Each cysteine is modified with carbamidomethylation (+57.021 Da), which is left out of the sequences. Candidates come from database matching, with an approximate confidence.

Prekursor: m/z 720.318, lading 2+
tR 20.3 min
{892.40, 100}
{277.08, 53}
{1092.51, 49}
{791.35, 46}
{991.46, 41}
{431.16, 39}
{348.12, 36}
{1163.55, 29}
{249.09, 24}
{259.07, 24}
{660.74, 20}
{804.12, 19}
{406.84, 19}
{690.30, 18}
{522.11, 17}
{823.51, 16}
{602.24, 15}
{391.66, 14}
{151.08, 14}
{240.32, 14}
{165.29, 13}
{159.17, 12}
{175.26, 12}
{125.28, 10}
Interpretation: M[Oxidation]EATVTTANNDEK
Assignment confidence: 99%
Could also be: none
Calculated mass: 1438.6246 Da; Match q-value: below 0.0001; From protein: Cytochrome c oxidase, subunit III (Fjoh_1660, A5FJD2); Neutral mass: 1438.621 Da; Stretches of unproven order: M1-E2, A8-K13
Fragment matches: 249.09 is a2, 259.07 is b2-H2O, 277.08 is b2, 348.12 is b3, 431.16 is b4-H2O, 602.24 is y5-NH3, 690.30 is y6, 791.35 is y7, 892.40 is y8, 991.46 is y9, 1092.51 is y10, 1163.55 is y11

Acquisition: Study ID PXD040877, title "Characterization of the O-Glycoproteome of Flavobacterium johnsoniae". The sample was taken from Flavobacterium johnsoniae UW101. Experimental condition: strain: UW101; extract: SDS-PAGE gel bands, trypsin digest. Digestion: trypsin. Instrument | Orbitrap Fusion Lumos.